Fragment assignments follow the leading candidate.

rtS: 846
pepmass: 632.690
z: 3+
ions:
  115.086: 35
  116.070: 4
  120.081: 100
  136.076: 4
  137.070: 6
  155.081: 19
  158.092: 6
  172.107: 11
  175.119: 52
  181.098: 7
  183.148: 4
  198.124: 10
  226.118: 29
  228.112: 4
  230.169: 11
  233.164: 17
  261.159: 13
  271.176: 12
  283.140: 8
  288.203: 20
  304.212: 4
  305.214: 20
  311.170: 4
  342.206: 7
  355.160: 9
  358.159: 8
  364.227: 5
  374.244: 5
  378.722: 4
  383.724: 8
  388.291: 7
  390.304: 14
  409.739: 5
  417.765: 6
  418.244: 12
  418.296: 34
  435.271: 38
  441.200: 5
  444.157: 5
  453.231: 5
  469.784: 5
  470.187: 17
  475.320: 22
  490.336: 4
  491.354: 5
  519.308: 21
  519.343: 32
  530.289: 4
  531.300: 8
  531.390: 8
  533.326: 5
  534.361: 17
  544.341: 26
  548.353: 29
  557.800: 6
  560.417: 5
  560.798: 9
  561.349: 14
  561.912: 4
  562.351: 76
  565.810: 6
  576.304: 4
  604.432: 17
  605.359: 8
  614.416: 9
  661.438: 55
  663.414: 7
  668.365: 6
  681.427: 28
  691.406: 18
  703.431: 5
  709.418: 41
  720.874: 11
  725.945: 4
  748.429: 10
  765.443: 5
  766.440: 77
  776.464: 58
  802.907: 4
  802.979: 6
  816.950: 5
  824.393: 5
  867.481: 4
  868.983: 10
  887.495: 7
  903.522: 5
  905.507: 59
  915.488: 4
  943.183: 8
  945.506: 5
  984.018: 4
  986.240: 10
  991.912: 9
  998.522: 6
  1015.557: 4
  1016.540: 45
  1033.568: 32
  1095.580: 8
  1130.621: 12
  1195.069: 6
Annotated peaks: imm. F = 120.08, int GP = 155.08, y1-NH3+ = 158.09, y1+ = 175.12, int PQ-CO = 198.12, int PQ = 226.12, int LF-CO = 233.16, int LF = 261.16, y2-NH3+ = 271.18, int GPQ = 283.14, y2+ = 288.20, intact tag = 305.21, int PQE = 355.16, int EDL = 358.16, int LLF = 374.24, a1+ = 390.30, y3-NH3+ = 418.24, b1+ = 418.30, y3+ = 435.27, int PQED = 470.19, b2+ = 475.32, a3+ = 534.36, b3-H2O+ = 544.34, y4+ = 548.35, b3+ = 562.35, y9++ = 565.81, y5+ = 661.44, a4+ = 681.43, b4-H2O+ = 691.41, b4+ = 709.42, b5-H2O+ = 748.43, b5+ = 766.44, y6+ = 776.46, y7-H2O+ = 887.50, y7+ = 905.51, y8-H2O+ = 1015.56, y8-NH3+ = 1016.54, y8+ = 1033.57, y9+ = 1130.62
Proposed sequence: (+304.21)-IGSFGPQEDLLFLR
Probability correct: 99%
Other candidates: n/a
Modified residues: a TMTpro tag on the N-terminus | Intensity explained: 70% | Species: Homo sapiens | Measured neutral mass: 1895.048 Da | Order not fixed by the main ion series: none

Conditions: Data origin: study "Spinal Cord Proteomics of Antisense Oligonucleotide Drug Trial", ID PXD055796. The specimen is from Homo sapiens. Sample conditions: run type: fraction series; material: spinal cord tissue; extract: high-pH reversed-phase peptide fraction; fraction: 05. The proteins had been digested by trypsin. Note that the data were acquired on Orbitrap Astral with HCD fragmentation.